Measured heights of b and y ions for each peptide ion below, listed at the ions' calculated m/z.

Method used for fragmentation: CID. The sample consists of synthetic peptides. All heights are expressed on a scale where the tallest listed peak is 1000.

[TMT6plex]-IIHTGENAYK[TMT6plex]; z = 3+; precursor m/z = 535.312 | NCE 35
270.173 (15) [y_2²⁺]
297.202 (209) [b_3²⁺]
305.692 (30) [y_3²⁺]
343.254 (60) [b_1]
347.726 (313) [b_4²⁺]
362.713 (30) [y_4²⁺]
376.276 (1000) [y_1]
427.234 (90) [y_5²⁺]
440.758 (448) [b_6²⁺]
455.745 (30) [y_6²⁺]
456.338 (299) [b_2]
497.780 (940) [b_7²⁺]
506.269 (284) [y_7²⁺]
539.339 (328) [y_2]
574.799 (15) [y_8²⁺]
593.397 (791) [b_3]
610.376 (522) [y_3]
614.830 (358) [b_9²⁺]
631.341 (30) [y_9²⁺]
694.445 (90) [b_4]
724.419 (567) [y_4]
751.466 (45) [b_5]
853.462 (90) [y_5]
880.509 (45) [b_6]
910.483 (104) [y_6]

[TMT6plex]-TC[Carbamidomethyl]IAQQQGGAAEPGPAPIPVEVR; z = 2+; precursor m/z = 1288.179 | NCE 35
403.230 (10) [y_3]
491.249 (50) [b_2]
599.351 (170) [y_5]
604.333 (80) [b_3]
675.370 (80) [b_4]
803.428 (110) [b_5]
809.488 (150) [y_7]
880.525 (20) [y_8]
931.487 (120) [b_6]
977.578 (90) [y_9]
1034.599 (50) [y_10]
1059.545 (150) [b_7]
1116.567 (50) [b_8]
1131.652 (1000) [y_11]
1173.588 (50) [b_9]
1244.625 (140) [b_10]
1260.695 (110) [y_12]
1315.663 (150) [b_11]
1331.732 (110) [y_13]
1402.769 (30) [y_14]
1444.705 (730) [b_12]
1459.790 (60) [y_15]
1516.812 (200) [y_16]
1541.758 (20) [b_13]
1598.779 (50) [b_14]
1644.870 (70) [y_17]
1766.869 (80) [b_16]
1772.929 (70) [y_18]
1900.988 (40) [y_19]
1972.025 (70) [y_20]
1977.006 (150) [b_18]

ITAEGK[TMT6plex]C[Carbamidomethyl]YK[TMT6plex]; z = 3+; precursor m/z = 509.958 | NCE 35
215.139 (100) [b_2]
286.176 (20) [b_3]
350.189 (60) [y_3²⁺]
376.276 (340) [y_1]
415.219 (410) [b_4]
472.240 (300) [b_5]
495.268 (250) [b_7²⁺]
528.817 (140) [y_4²⁺]
539.339 (190) [y_2]
557.328 (810) [y_5²⁺]
576.800 (150) [b_8²⁺]
621.849 (560) [y_6²⁺]
657.368 (1000) [y_7²⁺]
699.370 (370) [y_3]
707.892 (240) [y_8²⁺]
829.498 (20) [b_6]

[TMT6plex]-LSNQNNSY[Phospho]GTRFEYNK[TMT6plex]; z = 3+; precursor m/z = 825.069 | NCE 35
343.254 (130) [b_1]
376.276 (110) [y_1]
430.286 (60) [b_2]
490.319 (100) [y_2]
543.301 (60) [y_6²⁺]
544.329 (110) [b_3]
593.825 (50) [y_7²⁺]
622.335 (80) [y_8²⁺]
653.382 (410) [y_3]
672.388 (100) [b_4]
743.850 (40) [y_9²⁺]
772.856 (130) [b_11²⁺]
782.425 (280) [y_4]
786.431 (1000) [b_5]
787.366 (770) [y_10²⁺]
844.388 (90) [y_11²⁺]
846.391 (60) [b_12²⁺]
900.474 (100) [b_6]
901.409 (160) [y_12²⁺]
910.912 (340) [b_13²⁺]
929.493 (230) [y_5]
965.438 (30) [y_13²⁺]
987.506 (70) [b_7]
992.444 (70) [b_14²⁺]
1022.460 (110) [y_14²⁺]
1049.465 (180) [b_15²⁺]
1065.976 (360) [y_15²⁺]
1085.594 (20) [y_6]
1230.535 (20) [b_8]
1243.663 (10) [y_8]
1287.557 (10) [b_9]

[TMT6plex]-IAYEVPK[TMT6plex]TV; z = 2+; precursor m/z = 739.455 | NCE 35
343.254 (220) [b_1]
386.760 (50) [y_5²⁺]
414.291 (210) [b_2]
576.392 (40) [y_3]
577.355 (160) [b_3]
630.392 (290) [b_7²⁺]
673.445 (1000) [y_4]
680.916 (260) [b_8²⁺]
706.397 (590) [b_4]
772.513 (280) [y_5]
805.466 (540) [b_5]
901.556 (170) [y_6]
902.518 (70) [b_6]
1064.619 (250) [y_7]
1135.656 (410) [y_8]

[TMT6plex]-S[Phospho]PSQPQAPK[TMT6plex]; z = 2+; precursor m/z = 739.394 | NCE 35
376.276 (100) [y_1]
385.242 (20) [y_5²⁺]
397.169 (360) [b_1]
449.271 (10) [y_6²⁺]
473.328 (510) [y_2]
492.787 (10) [y_7²⁺]
494.221 (20) [b_2]
541.314 (30) [y_8²⁺]
544.366 (150) [y_3]
581.253 (20) [b_3]
672.424 (60) [y_4]
709.312 (380) [b_4]
769.477 (1000) [y_5]
897.536 (60) [y_6]
934.423 (80) [b_6]
984.568 (20) [y_7]
1005.460 (230) [b_7]
1081.620 (620) [y_8]
1102.513 (20) [b_8]

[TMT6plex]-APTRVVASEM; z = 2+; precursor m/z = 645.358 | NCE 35
301.207 (204) [b_1]
377.742 (56) [b_5²⁺]
427.276 (74) [b_6²⁺]
462.795 (56) [b_7²⁺]
499.308 (148) [b_3]
506.311 (148) [b_8²⁺]
570.832 (1000) [b_9²⁺]
853.546 (37) [b_6]
924.583 (56) [b_7]
989.508 (426) [y_9]
1011.615 (19) [b_8]
1140.657 (37) [b_9]

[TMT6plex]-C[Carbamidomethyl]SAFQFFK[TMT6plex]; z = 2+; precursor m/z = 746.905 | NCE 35
376.276 (590) [y_1]
390.201 (480) [b_1]
477.233 (410) [b_2]
523.344 (780) [y_2]
548.270 (640) [b_3]
670.413 (1000) [y_3]
695.338 (660) [b_4]
798.471 (530) [y_4]
823.397 (990) [b_5]
945.540 (740) [y_5]
970.465 (630) [b_6]
1016.577 (350) [y_6]
1103.609 (730) [y_7]
1117.534 (410) [b_7]